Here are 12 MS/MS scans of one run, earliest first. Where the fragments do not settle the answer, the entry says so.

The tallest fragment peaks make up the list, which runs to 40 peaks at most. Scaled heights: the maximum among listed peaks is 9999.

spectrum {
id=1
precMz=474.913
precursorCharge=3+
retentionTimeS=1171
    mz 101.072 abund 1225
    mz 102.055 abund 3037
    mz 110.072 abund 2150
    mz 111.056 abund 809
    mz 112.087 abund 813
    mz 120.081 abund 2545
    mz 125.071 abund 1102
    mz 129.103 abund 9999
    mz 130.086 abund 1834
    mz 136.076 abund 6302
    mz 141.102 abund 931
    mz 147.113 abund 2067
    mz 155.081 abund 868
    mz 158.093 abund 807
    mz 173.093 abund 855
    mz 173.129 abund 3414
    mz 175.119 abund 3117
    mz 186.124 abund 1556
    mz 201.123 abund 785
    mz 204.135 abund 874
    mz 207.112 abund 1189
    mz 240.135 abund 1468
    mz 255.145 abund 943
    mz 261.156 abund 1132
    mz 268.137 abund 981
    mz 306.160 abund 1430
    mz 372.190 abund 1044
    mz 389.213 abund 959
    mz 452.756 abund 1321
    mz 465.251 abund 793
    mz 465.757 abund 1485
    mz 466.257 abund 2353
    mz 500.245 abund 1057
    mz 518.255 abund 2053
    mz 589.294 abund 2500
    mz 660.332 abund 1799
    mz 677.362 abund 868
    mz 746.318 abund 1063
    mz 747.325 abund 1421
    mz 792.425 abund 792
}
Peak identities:
147.113: y1+ +K
261.156: y2+ +N
389.213: y3+ +Q
518.255: y4+ +E
589.294: y5+ +A
660.332: y6+ +A
129.103: y1-H2O+
130.086: y1-NH3+
372.190: y3-NH3+
500.245: y4-H2O+
101.072: immonium Q
102.055: immonium E
136.076: immonium Y
Rank 1: [Carbamidomethyl]-YAKLTEAAEQNK
Estimated confidence: possible, 45%
Close rivals: YAK[Carbamidomethyl]LTEAAEQNK [unlikely, 25%]

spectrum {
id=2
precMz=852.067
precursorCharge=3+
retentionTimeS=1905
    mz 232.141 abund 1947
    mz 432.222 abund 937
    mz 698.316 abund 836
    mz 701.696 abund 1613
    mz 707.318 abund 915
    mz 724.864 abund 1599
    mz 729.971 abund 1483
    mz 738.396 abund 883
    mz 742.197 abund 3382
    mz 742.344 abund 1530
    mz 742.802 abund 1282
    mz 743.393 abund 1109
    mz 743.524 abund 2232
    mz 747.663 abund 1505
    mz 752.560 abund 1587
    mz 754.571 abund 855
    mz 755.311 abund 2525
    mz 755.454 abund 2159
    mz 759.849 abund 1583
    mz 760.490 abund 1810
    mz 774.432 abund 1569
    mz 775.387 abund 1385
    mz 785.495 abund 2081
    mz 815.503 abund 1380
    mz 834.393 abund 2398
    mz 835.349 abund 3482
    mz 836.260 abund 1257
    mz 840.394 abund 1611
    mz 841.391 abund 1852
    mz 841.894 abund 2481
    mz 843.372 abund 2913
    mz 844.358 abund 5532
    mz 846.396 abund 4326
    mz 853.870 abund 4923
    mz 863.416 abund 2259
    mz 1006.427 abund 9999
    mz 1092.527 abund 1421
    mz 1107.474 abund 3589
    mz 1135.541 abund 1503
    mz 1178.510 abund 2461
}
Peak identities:
1006.427: y9+
1107.474: y10+ +T
1178.510: y11+ +A
863.416: y16++
846.396: parent-NH3+++
Rank 1: [Acetyl]-ENSGAAEKPVTIHATPEGTSEAC[Carbamidomethyl]R
Estimated confidence: unlikely, 30%

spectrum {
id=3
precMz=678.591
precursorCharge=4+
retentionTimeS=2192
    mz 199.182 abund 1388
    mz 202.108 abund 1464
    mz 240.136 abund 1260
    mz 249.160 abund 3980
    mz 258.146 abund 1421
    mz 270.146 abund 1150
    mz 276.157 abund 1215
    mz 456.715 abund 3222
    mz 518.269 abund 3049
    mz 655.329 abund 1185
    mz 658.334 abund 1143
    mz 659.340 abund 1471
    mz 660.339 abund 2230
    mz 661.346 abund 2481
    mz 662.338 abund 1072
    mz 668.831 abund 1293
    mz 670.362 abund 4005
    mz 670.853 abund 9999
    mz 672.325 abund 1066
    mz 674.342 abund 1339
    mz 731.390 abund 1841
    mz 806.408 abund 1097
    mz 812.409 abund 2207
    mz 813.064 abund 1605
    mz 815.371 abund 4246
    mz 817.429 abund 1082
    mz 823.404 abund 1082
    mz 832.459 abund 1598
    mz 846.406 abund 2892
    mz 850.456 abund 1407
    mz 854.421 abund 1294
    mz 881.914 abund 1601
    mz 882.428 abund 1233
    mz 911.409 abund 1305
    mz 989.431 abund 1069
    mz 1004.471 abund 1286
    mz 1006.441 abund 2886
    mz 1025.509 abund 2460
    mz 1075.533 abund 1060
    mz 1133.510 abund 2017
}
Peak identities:
276.157: y2+ +EK
911.409: y7+
881.914: y14++
812.409: y20+++
832.459: b14++
258.146: y2-H2O+
249.160: a2+
674.342: parent-NH3++++
Rank 1: YITK[Carbamidomethyl]SVTVTQKVEEHEETFEEK
Estimated confidence: unlikely, 25%
Close rivals: [Carbamidomethyl]-YITKSVTVTQKVEEHEETFEEK [unlikely, 5%]

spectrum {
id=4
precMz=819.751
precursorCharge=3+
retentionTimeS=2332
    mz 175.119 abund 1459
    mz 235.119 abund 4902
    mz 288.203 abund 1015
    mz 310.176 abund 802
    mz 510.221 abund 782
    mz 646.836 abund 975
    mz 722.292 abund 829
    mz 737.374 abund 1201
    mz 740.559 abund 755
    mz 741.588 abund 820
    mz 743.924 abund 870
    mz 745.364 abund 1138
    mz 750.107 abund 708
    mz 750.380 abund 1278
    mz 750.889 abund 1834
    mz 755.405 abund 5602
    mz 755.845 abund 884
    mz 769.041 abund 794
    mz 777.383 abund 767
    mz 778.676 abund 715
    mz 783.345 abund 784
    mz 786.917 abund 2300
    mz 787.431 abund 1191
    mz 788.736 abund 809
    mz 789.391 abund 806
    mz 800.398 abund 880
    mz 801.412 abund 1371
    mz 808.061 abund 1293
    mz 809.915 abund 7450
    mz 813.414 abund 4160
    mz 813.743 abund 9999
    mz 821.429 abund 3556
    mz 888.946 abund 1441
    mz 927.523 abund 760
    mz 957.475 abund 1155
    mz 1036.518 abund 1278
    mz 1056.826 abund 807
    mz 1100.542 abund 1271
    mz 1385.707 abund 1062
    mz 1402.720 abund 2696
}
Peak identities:
175.119: y1+ +R
288.203: y2+ +L
646.836: y10++
789.391: y13++ +LGD
888.946: y15++ +AQ
957.475: y16++ +H
1036.518: y18++ +AS
1100.542: y19++ +Q
813.414: parent-H2O+++
813.743: parent-NH3+++
Rank 1: QKQASHAQLGDAYDQEIRELR at M+1
Estimated confidence: probable, 90%
Order taken from the database: Q1-K2, A4-S5, A7-Q8, L9-D11, A12-E19

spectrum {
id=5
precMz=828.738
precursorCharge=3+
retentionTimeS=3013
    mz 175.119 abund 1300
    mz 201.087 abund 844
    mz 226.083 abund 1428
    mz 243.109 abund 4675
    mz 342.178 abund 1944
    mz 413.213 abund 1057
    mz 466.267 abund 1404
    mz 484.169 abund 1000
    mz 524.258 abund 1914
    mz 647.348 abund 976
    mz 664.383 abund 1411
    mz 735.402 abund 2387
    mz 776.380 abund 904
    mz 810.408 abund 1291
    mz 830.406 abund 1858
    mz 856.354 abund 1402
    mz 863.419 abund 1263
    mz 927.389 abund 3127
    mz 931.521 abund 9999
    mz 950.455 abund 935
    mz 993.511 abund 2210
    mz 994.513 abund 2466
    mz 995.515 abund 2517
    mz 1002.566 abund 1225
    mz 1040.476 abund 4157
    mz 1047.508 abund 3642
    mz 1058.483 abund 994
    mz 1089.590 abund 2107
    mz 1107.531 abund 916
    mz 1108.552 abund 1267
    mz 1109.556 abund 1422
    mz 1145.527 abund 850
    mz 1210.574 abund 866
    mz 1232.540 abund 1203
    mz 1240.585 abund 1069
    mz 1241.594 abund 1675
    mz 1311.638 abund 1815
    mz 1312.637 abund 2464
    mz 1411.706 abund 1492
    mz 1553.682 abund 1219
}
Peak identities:
175.119: y1+ +R
735.402: y7+
931.521: y9+ +PV
466.267: y9++
1002.566: y10+ +A
1089.590: y11+ +S
1058.483: b10+
1145.527: b11+ +S
1232.540: b12+ +S
1553.682: b15+ +YSA
1040.476: b10-H2O+
Rank 1: SGYSTAR[Methyl]SAYSSYSAPVSSSLSVR
Estimated confidence: unlikely, 35%

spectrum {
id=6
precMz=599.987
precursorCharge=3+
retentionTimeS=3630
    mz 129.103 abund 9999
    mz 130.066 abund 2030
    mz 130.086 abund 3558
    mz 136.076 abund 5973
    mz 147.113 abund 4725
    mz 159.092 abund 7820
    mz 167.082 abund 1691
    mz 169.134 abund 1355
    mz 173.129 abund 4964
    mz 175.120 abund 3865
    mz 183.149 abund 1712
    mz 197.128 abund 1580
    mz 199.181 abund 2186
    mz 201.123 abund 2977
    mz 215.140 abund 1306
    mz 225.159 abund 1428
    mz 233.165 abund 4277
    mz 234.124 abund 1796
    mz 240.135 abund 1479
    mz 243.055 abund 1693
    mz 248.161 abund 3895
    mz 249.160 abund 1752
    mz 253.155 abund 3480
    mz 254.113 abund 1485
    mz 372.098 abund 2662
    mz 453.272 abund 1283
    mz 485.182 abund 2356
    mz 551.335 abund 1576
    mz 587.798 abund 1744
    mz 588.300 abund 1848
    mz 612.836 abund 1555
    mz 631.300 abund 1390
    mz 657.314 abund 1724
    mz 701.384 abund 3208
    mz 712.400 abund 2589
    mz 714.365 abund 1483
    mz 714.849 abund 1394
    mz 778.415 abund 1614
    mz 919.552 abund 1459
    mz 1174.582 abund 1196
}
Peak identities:
147.113: y1+ +K
778.415: y7+
612.836: y11++
712.400: y14++ +AGA
129.103: y1-H2O+
130.086: y1-NH3+
159.092: immonium W
Rank 1: TSWAGAPVHLGQ[Deamidated]GQFLK
Estimated confidence: unlikely, 30%
Close rivals: TSWAGAPVHLGQGQ[Deamidated]FLK [unlikely, 20%]

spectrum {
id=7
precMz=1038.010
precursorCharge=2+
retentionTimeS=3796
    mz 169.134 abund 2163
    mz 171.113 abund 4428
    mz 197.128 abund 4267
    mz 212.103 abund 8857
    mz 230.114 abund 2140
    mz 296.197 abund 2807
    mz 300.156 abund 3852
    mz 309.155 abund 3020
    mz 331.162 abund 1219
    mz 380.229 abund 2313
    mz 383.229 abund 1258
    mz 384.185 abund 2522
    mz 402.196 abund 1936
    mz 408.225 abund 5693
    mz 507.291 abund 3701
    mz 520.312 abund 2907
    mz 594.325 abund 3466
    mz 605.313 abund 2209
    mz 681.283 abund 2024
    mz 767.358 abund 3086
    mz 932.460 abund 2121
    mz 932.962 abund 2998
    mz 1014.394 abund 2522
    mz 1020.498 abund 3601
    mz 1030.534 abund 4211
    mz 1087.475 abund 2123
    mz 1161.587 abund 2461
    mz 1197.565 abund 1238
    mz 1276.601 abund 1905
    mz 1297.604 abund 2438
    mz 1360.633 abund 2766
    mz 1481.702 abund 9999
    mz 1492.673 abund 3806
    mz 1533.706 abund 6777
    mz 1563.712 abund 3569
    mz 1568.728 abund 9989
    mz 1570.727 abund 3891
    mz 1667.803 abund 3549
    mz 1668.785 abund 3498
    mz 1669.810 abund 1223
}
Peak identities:
681.283: y6+
1087.475: y10+
1297.604: y12+ +PL
1481.702: y14+ +PS
1568.728: y15+ +S
1667.803: y16+ +V
932.460: y18++ +PV
212.103: b2+ +PN
309.155: b3+ +P
408.225: b4+ +V
507.291: b5+ +V
594.325: b6+ +S
380.229: a4+
169.134: int(PV-CO)
197.128: int(PV)
296.197: int(PVV)
383.229: int(PVVS)
932.962: y18++ isotope
Rank 1: PNPVVSPSPLTSFASSC[Carbamidomethyl]AEK
Estimated confidence: probable, 90%
Order taken from the database: P1-N2, P7-S8, P9-L10, T11-A14, S15-K20

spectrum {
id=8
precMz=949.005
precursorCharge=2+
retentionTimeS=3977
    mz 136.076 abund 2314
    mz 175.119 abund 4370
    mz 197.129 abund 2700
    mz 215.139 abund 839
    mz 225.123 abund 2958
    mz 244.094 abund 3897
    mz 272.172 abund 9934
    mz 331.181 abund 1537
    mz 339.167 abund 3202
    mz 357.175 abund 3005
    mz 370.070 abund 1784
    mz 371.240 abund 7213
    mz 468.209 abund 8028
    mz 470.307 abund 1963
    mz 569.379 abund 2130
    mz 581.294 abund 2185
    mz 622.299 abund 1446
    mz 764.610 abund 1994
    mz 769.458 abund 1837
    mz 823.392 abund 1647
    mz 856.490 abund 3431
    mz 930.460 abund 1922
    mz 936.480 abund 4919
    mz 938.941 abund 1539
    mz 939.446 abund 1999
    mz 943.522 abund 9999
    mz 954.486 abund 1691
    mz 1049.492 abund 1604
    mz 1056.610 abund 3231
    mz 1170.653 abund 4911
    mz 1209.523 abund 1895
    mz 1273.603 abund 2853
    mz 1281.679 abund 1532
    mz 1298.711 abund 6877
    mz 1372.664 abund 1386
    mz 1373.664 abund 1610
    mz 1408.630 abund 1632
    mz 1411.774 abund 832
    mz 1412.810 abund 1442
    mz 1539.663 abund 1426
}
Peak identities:
175.119: y1+ +R
272.172: y2+ +P
371.240: y3+ +V
470.307: y4+ +V
569.379: y5+ +V
769.458: y7+ +AE
856.490: y8+ +S
943.522: y9+ +S
1056.610: y10+ +L
1170.653: y11+ +N
1298.711: y12+ +Q
1411.774: y13+ +L
357.175: b3+ +[Acetyl]-TVN
954.486: b8+
1281.679: y12-NH3+
225.123: b2-H2O+
339.167: b3-H2O+
468.209: b4-H2O+
581.294: b5-H2O+
823.392: b7-H2O+
936.480: b8-H2O+
215.139: a2+
197.129: int(VP)
244.094: int(NE)
Rank 1: [Acetyl]-TVNELQNLSSAEVVVPR
Estimated confidence: possible, 55%

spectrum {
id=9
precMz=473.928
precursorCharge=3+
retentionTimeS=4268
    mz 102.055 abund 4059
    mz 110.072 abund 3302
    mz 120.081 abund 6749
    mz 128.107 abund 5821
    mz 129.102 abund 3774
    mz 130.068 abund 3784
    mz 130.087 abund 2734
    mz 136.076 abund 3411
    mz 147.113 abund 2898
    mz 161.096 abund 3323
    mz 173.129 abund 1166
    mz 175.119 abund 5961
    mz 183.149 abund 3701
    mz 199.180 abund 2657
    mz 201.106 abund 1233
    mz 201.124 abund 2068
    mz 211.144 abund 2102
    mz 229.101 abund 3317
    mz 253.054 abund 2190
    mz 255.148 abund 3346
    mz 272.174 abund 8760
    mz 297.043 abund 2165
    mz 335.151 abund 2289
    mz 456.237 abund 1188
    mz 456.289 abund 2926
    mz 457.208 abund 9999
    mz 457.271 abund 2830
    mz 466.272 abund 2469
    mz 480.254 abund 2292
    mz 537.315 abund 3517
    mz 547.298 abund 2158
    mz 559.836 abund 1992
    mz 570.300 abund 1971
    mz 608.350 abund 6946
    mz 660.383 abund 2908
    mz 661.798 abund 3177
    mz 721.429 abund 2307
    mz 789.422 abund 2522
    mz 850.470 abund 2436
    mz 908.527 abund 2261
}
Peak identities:
147.113: y1+ +K
466.272: y3+ +YR
537.315: y4+ +A
608.350: y5+ +A
721.429: y6+ +I
850.470: y7+ +E
229.101: b2+ +[Delta:H(2)C(2)]-MA
457.208: b4+ +LD
570.300: b5+ +I
129.102: y1-H2O+
130.087: y1-NH3+
130.068: a1+
201.106: a2+
102.055: immonium E
136.076: immonium Y
Rank 1: [Delta:H(2)C(2)]-MALDIEIAAYRK
Estimated confidence: probable, 85%
Order taken from the database: M1-A2, L3-D4, Y10-R11

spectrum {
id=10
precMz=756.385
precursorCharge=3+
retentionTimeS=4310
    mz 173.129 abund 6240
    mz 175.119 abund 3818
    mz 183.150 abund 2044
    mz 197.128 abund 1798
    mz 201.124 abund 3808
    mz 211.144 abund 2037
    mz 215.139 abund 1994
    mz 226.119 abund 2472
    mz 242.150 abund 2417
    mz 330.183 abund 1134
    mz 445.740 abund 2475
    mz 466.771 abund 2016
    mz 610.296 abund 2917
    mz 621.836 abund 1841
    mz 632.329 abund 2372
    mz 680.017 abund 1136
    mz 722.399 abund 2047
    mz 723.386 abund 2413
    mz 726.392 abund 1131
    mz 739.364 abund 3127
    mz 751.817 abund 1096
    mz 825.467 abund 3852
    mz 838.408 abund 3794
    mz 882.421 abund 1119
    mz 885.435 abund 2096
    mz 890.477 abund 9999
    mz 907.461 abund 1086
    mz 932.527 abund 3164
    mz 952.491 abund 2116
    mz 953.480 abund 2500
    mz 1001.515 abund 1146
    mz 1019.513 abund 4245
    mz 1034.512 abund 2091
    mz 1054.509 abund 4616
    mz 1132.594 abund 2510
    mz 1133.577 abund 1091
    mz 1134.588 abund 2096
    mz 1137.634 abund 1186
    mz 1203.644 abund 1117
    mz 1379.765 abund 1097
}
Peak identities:
722.399: y6+
932.527: y8+ +PL
466.771: y8++
1134.588: y10+ +SD
201.124: b2+ +TV
632.329: b6+
885.435: b9-H2O+
173.129: a2+
Rank 1: TVKDSTPSSLDSDPLMAM[Oxidation]LLK at M+2
Estimated confidence: possible, 55%
Close rivals: TVKDSTPSSLDSDPLM[Oxidation]AMLLK at M+2 [unlikely, 30%]

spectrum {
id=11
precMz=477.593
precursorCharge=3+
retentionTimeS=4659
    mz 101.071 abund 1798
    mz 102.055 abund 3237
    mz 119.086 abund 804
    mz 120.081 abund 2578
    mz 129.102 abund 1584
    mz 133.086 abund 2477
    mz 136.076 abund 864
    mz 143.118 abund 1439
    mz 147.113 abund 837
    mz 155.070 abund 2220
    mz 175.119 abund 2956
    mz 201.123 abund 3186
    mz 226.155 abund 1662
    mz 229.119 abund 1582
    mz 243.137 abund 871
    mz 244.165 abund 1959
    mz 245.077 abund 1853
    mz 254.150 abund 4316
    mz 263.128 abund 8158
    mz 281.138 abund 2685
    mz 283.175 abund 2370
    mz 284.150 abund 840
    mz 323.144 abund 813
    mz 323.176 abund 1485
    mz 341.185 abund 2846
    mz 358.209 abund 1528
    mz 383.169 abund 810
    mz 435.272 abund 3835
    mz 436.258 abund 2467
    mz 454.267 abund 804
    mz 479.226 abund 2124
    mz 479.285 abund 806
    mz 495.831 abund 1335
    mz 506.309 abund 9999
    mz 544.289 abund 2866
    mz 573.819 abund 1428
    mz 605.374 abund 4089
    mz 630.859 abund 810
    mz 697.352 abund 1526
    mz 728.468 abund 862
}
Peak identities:
175.119: y1+ +R
435.272: y3+ +FL
506.309: y4+ +A
605.374: y5+ +V
254.150: b2+ +[Delta:H(2)C(2)]-VQ
341.185: b3+ +S
454.267: b4+ +L
697.352: b6+ +QD
436.258: b4-H2O+
226.155: a2+
201.123: int(SL)
229.119: int(EV)
245.077: int(DE)
101.071: immonium Q
102.055: immonium E
120.081: immonium F
Rank 1: [Delta:H(2)C(2)]-VQSLQDEVAFLR
Estimated confidence: probable, 90%
Order taken from the database: V1-Q2, Q5-D6, F10-L11

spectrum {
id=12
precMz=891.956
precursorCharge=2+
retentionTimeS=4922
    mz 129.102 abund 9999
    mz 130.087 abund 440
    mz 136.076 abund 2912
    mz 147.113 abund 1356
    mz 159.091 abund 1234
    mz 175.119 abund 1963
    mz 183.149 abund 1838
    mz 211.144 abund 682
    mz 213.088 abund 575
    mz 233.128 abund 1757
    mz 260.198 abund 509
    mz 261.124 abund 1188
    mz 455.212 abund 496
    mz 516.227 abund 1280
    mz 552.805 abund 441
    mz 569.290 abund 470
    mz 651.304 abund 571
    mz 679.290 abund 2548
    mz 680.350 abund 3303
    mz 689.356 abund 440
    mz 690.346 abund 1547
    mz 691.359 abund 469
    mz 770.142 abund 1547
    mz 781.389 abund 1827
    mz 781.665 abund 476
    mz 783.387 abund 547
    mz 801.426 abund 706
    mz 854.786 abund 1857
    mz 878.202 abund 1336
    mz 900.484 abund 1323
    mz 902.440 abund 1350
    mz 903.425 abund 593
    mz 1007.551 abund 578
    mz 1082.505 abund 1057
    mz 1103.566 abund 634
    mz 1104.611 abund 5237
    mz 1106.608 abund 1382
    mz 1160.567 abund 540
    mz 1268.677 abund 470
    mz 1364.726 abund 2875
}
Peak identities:
147.113: y1+ +K
260.198: y2+ +I
680.350: y5+ +PC[Carbamidomethyl]Y
781.389: y6+ +T
1007.551: y8+ +LI
1104.611: y9+ +P
552.805: y9++
1364.726: y11+ +PY
516.227: b4+
679.290: b5+ +Y
1103.566: b9+
129.102: y1-H2O+
130.087: y1-NH3+
136.076: immonium Y
Rank 1: C[Pyro-carbamidomethyl]FKPYPLITPC[Carbamidomethyl]YIK
Estimated confidence: likely, 70%

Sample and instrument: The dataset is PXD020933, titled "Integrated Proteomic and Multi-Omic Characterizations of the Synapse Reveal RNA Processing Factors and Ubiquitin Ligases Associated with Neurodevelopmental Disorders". Species listed for the study: Homo sapiens and Mus musculus. Recorded for this sample: strain: hiPSC-derived induced neurons; material: induced neurons; time: 3 weeks; extract: postsynaptic density fraction. Digestion protease: trypsin. The instrument was Q Exactive, and the fragmentation method was HCD.